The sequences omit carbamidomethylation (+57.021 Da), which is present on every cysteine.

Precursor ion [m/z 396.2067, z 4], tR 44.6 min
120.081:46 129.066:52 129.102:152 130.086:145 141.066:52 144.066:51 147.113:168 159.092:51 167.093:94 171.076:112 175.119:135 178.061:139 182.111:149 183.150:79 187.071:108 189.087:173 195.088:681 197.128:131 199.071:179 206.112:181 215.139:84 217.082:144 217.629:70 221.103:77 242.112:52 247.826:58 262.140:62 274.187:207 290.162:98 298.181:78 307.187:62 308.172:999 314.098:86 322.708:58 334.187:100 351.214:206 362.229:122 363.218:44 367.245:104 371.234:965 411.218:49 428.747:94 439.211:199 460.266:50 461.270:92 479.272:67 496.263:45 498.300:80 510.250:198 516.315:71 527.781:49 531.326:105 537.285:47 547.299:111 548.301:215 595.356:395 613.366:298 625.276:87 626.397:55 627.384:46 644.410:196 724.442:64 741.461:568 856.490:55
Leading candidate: GHLMADTDPLRLDK
Estimated confidence: near certain, 99%
Close rivals: -
Mods: none
Precursor error: -0.2 ppm
Explained intensity: 68%
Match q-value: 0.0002
Protein match: Multifunctional 2-oxoglutarate metabolism enzyme (kgd, P9WIS5)
Location: 383-396
Taxon: Mycobacterium tuberculosis
Residues whose order the peaks leave open: G1-H2, R11-L12
Peak annotations: 147.113 is y1 | 262.140 is y2 | 531.326 is y4 | 644.410 is y5 | 322.708 is y5 2+ | 741.461 is y6 | 371.234 is y6 2+ | 247.826 is y6 3+ | 856.490 is y7 | 428.747 is y7 2+ | 479.272 is y8 2+ | 195.088 is b2 | 308.172 is b3 | 439.211 is b4 | 510.250 is b5 | 625.276 is b6 | 129.102 is y1-H2O | 130.086 is y1-NH3 | 626.397 is y5-H2O | 627.384 is y5-NH3 | 724.442 is y6-NH3 | 362.229 is y6-H2O 2+ | 527.781 is y9-H2O 2+ | 290.162 is b3-H2O | 167.093 is a2 | 411.218 is a4 | 187.071 is int AD | 189.087 is int DT-CO | 199.071 is int DT-H2O | 217.082 is int DT | 367.245 is int PLR | 498.300 is int LRLD | 595.356 is int PLRLD

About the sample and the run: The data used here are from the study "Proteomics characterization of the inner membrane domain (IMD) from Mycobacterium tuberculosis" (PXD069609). Organism of origin: Mycobacterium tuberculosis TBR27. The sample: material: inner membrane domain fraction; medium: Middlebrook 7H9 with OADC. Peptides were generated by digestion with trypsin. Measured on Q Exactive.